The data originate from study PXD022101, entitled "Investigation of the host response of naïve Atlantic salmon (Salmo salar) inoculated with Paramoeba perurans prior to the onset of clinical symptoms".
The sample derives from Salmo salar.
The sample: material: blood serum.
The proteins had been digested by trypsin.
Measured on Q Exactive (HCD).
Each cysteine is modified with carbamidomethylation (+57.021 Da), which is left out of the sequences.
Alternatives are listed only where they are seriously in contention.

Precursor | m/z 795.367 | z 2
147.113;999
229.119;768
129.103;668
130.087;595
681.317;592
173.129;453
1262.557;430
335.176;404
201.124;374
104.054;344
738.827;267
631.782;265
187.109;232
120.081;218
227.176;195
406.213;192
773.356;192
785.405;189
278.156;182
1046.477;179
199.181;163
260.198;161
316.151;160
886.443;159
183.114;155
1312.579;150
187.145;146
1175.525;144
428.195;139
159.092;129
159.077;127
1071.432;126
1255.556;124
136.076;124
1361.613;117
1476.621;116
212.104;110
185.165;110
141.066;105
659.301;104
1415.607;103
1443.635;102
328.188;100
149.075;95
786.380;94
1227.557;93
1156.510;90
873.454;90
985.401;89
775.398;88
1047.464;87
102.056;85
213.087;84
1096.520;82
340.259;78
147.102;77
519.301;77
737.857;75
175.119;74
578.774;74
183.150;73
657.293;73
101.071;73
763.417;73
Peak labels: no ion series assigned
ID: no confident match
Measured neutral mass: 1588.719 Da